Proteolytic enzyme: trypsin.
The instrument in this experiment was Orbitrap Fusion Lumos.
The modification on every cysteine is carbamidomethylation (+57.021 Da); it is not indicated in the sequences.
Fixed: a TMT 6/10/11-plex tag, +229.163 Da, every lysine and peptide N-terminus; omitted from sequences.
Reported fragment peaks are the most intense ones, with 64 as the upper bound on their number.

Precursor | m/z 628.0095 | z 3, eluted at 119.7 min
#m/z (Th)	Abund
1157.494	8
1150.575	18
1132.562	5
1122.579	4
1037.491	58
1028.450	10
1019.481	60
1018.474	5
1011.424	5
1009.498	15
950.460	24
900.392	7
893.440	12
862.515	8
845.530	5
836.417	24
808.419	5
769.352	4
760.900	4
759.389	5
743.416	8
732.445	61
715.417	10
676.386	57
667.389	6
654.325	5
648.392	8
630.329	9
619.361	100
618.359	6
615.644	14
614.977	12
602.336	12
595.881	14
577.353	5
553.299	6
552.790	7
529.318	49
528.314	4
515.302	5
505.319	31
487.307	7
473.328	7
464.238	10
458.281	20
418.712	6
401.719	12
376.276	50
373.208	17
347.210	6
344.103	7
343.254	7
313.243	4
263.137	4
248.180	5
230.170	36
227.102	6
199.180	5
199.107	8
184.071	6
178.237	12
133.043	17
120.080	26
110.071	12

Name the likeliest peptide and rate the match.
IDAFCGGSIINEK
Match confidence: confident

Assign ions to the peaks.
376.28 y(1)
505.32 y(2)
619.36 y(3)
732.45 y(4)
845.53 y(5)
343.25 b(1)
458.28 b(2)
529.32 b(3)
676.39 b(4)
836.42 b(5)
893.44 b(6)
950.46 b(7)
1037.49 b(8)
1150.58 b(9)
487.31 y(2)-H2O
602.34 y(3)-NH3
715.42 y(4)-NH3
1019.48 b(8)-H2O
1132.56 b(9)-H2O
648.39 a(4)
808.42 a(5)
1009.50 a(8)
1122.58 a(9)
120.08 imm. F
133.04 imm. C(cam)
230.17 cleaved tag

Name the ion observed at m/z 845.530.
The signal at m/z 845.530 corresponds to y(5), namely the last 5 residues (IINEK), charge 1+.